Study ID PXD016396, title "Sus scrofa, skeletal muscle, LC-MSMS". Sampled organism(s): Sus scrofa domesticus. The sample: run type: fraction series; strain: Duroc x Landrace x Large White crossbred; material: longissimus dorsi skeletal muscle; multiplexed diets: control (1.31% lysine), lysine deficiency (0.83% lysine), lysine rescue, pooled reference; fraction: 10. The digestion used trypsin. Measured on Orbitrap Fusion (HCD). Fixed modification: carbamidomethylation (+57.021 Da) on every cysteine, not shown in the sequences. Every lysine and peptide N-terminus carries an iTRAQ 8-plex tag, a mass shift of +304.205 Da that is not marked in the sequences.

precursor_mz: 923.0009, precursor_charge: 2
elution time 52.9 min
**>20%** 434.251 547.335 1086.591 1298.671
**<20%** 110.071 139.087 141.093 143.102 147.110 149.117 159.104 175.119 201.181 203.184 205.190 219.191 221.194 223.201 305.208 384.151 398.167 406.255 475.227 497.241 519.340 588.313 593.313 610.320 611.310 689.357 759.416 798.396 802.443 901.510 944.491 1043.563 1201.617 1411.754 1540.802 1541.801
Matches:
- ELPDGQVITIGNER | 0.99
Modified residues: only the fixed ones; Elemental formula: C72[13C]7H133N22[15N]O27; Monoisotopic mass: 1843.9946 Da; Precursor error: -4.0 ppm; Measured neutral mass: 1843.987 Da; Termini: one end was not made by the enzyme; Residues the ladder does not order: G5-Q6, G11-E13
Peak labels: y1 175.119, y4 475.227, y5 588.313, y6 689.357, y7 802.443, y8 901.510, y10 1086.591, y11 1201.617, y12 1298.671, y13 1411.754, b1 434.251, b2 547.335, b4 759.416, b6 944.491, b7 1043.563, a1 406.255, a2 519.340, internal-PDGQ 398.167, internal-PDGQVI 610.320